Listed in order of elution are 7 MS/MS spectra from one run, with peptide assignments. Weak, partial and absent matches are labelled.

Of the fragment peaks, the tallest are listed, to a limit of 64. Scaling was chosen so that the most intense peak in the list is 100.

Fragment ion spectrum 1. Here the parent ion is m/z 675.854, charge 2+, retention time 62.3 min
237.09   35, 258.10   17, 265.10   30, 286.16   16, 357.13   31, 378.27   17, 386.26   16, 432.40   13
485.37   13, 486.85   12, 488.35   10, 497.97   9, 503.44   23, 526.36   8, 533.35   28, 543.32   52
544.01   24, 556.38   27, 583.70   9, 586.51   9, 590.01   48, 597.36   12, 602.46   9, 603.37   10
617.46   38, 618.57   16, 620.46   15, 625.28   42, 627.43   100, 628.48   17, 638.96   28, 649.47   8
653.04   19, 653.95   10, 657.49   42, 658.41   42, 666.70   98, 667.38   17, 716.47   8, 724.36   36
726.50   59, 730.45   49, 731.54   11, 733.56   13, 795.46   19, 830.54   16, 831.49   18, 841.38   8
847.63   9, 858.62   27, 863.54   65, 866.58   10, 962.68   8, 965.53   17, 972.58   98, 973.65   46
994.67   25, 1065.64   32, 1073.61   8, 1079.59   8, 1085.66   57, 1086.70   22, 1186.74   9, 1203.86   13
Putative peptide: (cam)-DIAMHVAAVNPR (weak); or D(cam)IAMHVAAVNPR (very weak)
Annotation (top candidate):
258.10	a2
286.16	b2
357.13	b3
386.26	y3
432.40	y8 2+
485.37	y4
488.35	b4
497.97	y9 2+
533.35	y10 2+
556.38	y5
590.01	y11 2+
597.36	a5
625.28	b5
627.43	y6
628.48	y6 isotope
666.70	precursor-H2O 2+
724.36	b6
726.50	y7
795.46	b7
863.54	y8
866.58	b8
965.53	b9
994.67	y9
1065.64	y10
1079.59	b10

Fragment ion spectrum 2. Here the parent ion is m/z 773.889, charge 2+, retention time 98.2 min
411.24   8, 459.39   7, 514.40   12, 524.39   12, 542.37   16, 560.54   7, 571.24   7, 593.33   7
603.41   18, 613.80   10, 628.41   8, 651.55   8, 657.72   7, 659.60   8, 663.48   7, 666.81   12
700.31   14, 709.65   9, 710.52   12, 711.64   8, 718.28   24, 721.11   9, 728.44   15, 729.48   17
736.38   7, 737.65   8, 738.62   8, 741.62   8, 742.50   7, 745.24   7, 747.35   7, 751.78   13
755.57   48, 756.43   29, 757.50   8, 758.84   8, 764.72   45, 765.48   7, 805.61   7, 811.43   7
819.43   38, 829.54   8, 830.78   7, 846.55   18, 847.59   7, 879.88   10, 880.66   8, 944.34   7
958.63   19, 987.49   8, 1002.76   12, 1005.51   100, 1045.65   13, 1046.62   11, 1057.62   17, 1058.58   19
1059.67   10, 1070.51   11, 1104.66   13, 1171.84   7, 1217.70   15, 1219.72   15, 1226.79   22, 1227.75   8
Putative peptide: none found

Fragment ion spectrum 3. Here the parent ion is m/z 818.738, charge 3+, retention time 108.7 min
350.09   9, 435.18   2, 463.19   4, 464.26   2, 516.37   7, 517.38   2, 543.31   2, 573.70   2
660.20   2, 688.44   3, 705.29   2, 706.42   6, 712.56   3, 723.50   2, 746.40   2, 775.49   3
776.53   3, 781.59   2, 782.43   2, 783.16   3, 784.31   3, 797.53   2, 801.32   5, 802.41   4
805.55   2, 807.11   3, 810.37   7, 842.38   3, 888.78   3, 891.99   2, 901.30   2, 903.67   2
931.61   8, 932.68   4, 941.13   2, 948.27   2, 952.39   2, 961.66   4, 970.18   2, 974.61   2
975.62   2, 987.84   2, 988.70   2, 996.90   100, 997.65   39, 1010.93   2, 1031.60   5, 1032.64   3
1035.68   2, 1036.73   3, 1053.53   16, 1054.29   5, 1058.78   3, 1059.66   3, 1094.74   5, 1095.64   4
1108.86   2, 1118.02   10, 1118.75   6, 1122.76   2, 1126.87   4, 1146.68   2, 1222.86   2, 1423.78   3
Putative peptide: unidentified

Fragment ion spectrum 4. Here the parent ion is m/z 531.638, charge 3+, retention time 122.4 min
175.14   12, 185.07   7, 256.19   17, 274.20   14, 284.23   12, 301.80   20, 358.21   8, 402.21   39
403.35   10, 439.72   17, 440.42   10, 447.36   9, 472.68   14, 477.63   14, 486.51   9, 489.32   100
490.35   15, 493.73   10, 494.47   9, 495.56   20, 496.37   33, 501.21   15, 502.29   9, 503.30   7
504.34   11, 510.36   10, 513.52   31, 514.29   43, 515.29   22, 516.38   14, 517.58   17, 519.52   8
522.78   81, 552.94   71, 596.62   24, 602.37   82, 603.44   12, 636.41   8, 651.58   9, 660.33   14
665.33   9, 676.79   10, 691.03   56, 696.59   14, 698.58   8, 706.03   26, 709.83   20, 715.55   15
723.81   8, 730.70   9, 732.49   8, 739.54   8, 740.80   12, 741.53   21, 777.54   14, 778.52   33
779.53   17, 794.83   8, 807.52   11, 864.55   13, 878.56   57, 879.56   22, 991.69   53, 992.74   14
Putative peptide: IVGPVDPEAIISQVR (very strong)
Calculated mass: 1591.8934 Da
Bond coverage: 9 of 14
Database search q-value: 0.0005
Protein: Uncharacterized zinc protease YmfH (ymfH, O31766)
Taxon: Bacillus subtilis
Residues whose order the peaks leave open: G3-E8
Annotation:
175.14	y1
256.19	y2-H2O
274.20	y2
301.80	y5 2+
402.21	y3
403.35	y3 isotope
439.72	b9 2+
489.32	y4
490.35	y4 isotope
496.37	b10 2+
552.94	b11 2+
596.62	b12 2+
602.37	y5
603.44	y5 isotope
651.58	b13-H2O 2+
691.03	y13 2+
715.55	y6
740.80	y14 2+
807.52	b8
878.56	b9
879.56	b9 isotope
991.69	b10
992.74	b10 isotope

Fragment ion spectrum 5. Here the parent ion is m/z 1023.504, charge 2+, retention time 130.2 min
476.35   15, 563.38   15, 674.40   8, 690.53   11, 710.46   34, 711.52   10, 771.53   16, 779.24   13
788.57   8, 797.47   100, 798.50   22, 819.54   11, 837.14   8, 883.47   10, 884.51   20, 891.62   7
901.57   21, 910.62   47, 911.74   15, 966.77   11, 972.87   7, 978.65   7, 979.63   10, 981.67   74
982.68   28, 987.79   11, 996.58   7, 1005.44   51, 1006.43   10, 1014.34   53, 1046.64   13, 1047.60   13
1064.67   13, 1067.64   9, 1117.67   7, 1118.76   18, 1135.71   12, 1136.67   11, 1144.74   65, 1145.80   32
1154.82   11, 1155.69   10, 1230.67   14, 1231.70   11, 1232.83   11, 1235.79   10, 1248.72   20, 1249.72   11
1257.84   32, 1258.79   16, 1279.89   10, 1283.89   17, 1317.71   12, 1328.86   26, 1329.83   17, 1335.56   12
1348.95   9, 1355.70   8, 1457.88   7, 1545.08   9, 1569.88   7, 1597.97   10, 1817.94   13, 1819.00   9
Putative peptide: QVSGESEALYALSFSGMIR with an M+1 precursor (very strong)
Calculated mass: 2043.9935 Da
Bond coverage: 11 of 18
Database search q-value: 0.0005
Protein: Surfactin synthase subunit 2 (srfAB, Q04747)
Taxon: Bacillus subtilis
Residues whose order the peaks leave open: Q1-V2, S3-S6, G16-R19
Annotation:
476.35	y4
563.38	y5
710.46	y6
711.52	y6 isotope
771.53	b8-NH3
788.57	b8
797.47	y7
798.50	y7 isotope
883.47	b9-H2O
884.51	b9-NH3
901.57	b9
910.62	y8
911.74	y8 isotope
981.67	y9
982.68	y9 isotope
1014.34	precursor-H2O 2+
1046.64	b10-H2O
1064.67	b10
1117.67	b11-H2O
1135.71	b11
1136.67	b11 isotope
1144.74	y10
1145.80	y10 isotope
1230.67	b12-H2O
1248.72	b12
1249.72	b12 isotope
1257.84	y11
1258.79	y11 isotope
1317.71	b13-H2O
1328.86	y12
1329.83	y12 isotope
1457.88	y13
1569.88	b15
1817.94	y17
1819.00	y17 isotope

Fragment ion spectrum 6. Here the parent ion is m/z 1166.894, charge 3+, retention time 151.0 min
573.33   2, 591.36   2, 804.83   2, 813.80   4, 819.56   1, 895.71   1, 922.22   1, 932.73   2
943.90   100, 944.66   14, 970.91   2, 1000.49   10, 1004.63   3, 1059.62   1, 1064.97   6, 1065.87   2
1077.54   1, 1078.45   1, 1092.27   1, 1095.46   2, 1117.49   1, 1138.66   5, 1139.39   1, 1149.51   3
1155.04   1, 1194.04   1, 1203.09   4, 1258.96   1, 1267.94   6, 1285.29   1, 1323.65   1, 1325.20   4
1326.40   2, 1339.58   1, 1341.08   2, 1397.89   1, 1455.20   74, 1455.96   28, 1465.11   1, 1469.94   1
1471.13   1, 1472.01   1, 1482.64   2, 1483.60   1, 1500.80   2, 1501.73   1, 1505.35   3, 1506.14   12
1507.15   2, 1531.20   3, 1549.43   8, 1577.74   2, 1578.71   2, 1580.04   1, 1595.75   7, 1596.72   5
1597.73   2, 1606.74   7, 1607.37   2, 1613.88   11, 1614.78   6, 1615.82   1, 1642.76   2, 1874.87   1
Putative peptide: DTADSTPYDEEFEIPYRPNLNVISALMEIR (strong)
Calculated mass: 3497.6661 Da
Bond coverage: 8 of 29
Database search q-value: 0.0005
Protein: Succinate dehydrogenase iron-sulfur subunit (sdhB, P08066)
Taxon: Bacillus subtilis
Residues whose order the peaks leave open: D1-S5, P7-E10, E11-F12, P15-Y16, R17-V22, I23-R30
Annotation:
591.36	b6
813.80	y14 2+
932.73	y8
943.90	y16 2+
1000.49	y17 2+
1064.97	y18 2+
1095.46	b10
1203.09	y20 2+
1455.20	y24 2+
1482.64	b13-H2O
1483.60	b13-H2O isotope
1505.35	y25 2+
1595.75	b14-H2O
1596.72	b14-H2O isotope
1613.88	b14
1614.78	b14 isotope

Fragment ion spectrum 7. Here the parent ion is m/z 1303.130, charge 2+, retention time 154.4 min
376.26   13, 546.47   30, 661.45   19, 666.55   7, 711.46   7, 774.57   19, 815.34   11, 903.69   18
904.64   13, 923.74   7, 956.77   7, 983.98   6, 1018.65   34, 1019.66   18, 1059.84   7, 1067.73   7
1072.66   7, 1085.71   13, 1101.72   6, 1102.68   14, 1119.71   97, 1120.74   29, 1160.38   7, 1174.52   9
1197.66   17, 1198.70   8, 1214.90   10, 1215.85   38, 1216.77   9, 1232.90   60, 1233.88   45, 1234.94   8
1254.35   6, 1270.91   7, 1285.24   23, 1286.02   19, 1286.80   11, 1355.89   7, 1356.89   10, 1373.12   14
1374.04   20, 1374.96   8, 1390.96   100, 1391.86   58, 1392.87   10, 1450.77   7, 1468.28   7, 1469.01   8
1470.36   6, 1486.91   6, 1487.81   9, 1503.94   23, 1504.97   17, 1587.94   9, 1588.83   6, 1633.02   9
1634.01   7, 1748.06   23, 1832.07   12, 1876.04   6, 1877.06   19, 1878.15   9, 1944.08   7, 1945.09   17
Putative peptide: ATDLQSIQ(deam)DEISALTDEIDGISNR (moderate); or ATDLQ(deam)SIQDEISALTDEIDGISNR (very weak)
Protein: Flagellin (hag, P02968)
Taxon: Bacillus subtilis
Annotation (top candidate):
376.26	y3
546.47	y5
661.45	y6
711.46	b7-H2O
774.57	y7
903.69	y8
904.64	y8 isotope
956.77	b9-NH3
1018.65	y9
1019.66	y9 isotope
1085.71	b10-NH3
1101.72	y10-H2O
1102.68	b10
1119.71	y10
1120.74	y10 isotope
1197.66	b11-H2O
1215.85	b11
1216.77	b11 isotope
1232.90	y11
1233.88	y11 isotope
1355.89	b13-H2O
1390.96	y13
1391.86	y13 isotope
1469.01	b14-H2O
1503.94	y14
1504.97	y14 isotope
1587.94	b15
1588.83	b15 isotope
1633.02	y15
1634.01	y15 isotope
1748.06	y16
1832.07	b17
1877.06	y17
1878.15	y17 isotope
1945.09	b18

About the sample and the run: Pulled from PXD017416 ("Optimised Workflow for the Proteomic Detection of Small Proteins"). Origin (species): Bacillus subtilis subsp. subtilis str. 168. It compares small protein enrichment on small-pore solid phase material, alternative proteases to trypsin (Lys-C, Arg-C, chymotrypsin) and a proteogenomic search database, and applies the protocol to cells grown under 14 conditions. The sample: strain: 168 trp+; material: cells; extract: trypsin digest; method: LTQ Orbitrap Elite, CID. The digest was prepared with trypsin. Fragmentation was carried out by CID. Fragment m/z values are accurate only to about 0.5.